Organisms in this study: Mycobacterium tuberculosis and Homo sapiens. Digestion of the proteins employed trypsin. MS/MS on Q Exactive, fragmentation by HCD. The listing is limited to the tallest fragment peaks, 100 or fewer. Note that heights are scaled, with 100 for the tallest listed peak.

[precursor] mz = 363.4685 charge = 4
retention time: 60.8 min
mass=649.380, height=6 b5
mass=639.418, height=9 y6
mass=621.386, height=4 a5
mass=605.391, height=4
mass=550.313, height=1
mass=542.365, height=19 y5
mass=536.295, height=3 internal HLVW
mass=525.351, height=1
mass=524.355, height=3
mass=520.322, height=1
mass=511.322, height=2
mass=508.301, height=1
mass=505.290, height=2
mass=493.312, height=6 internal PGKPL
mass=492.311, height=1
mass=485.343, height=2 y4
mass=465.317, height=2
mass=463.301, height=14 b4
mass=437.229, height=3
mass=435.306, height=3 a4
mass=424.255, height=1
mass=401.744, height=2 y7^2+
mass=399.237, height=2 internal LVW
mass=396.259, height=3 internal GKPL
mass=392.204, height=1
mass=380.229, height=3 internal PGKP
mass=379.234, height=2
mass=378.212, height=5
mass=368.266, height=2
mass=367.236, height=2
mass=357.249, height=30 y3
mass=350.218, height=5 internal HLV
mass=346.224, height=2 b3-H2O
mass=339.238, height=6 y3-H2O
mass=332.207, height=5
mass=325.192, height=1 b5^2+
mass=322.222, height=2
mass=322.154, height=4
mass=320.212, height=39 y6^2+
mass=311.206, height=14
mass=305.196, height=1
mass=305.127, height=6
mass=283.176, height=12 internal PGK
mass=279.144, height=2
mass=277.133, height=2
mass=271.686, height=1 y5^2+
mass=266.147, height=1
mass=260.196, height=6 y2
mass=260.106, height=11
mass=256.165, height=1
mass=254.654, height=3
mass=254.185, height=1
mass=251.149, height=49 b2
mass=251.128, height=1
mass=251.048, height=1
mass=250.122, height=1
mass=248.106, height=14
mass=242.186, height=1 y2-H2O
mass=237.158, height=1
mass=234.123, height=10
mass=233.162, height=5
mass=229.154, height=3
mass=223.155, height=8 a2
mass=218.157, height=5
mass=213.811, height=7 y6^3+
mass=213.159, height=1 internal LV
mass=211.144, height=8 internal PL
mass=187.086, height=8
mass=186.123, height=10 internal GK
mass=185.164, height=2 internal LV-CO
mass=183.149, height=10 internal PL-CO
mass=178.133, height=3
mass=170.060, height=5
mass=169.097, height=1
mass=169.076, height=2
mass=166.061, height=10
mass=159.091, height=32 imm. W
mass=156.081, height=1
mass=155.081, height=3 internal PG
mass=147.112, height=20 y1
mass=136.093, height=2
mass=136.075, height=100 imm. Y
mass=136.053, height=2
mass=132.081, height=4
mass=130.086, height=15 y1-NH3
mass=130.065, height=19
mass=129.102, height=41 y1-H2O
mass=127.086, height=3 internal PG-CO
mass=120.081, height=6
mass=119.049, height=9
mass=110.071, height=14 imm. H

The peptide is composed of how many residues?
Residue count: 12.

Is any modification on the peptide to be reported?
No, nothing to report.

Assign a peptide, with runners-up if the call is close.
  IHLVWYPGKPLK (98%)

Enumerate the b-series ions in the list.
b2, b4 and b5.

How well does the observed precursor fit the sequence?
Theory gives m/z 363.4697; the error is then -3.3 ppm.